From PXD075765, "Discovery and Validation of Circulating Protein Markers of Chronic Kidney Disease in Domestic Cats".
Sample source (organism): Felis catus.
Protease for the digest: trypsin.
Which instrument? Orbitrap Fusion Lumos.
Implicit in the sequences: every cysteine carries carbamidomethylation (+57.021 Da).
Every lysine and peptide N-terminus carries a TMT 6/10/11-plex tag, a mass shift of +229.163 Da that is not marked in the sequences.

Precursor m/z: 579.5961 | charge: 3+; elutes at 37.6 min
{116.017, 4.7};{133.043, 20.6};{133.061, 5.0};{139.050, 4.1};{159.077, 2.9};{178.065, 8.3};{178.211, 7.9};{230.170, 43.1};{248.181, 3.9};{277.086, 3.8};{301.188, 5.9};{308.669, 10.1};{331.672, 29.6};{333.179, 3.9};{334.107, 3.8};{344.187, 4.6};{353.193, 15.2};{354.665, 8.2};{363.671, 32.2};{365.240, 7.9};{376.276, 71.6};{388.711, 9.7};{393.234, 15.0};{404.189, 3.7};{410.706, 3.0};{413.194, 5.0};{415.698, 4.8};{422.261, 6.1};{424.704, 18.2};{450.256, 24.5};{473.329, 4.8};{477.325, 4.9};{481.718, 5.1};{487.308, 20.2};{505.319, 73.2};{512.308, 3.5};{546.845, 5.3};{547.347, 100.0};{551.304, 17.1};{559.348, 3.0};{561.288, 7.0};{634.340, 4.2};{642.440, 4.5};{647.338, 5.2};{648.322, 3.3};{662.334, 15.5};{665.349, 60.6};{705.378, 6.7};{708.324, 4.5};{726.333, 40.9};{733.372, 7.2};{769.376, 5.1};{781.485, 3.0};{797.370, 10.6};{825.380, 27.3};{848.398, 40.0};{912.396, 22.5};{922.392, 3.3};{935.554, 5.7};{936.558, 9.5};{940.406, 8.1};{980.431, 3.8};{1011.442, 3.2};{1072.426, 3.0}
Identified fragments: immonium C(cam) (133.043) | cleaved tag (230.170) | int. EM[Oxidation] (277.086) | y3++ (333.179) | int. GEM[Oxidation] (334.107) | a1 (365.240) | y1 (376.276) | b1 (393.234) | y4-H2O++ (404.189) | y4++ (413.194) | a2 (422.261) | b2 (450.256) | y2-H2O (487.308) | y2 (505.319) | a3 (551.304) | b3-H2O (561.288) | y3-H2O (647.338) | y3-NH3 (648.322) | b4-CH4SO (662.334) | y3 (665.349) | b4-H2O (708.324) | b4 (726.333) | b5-CH4SO (733.372) | a5 (769.376) | b5 (797.370) | y4 (825.380) | b6-CH4SO (848.398) | b6 (912.396) | y5-H2O (922.392) | y5 (940.406) | y6 (1011.442) | b7 (1072.426)
Match: YGEM[Oxidation]ADCCEK
Certainty: high
PTMs: oxidation on M4
Bond coverage: 8 of 9
Measured neutral mass: 1735.766 Da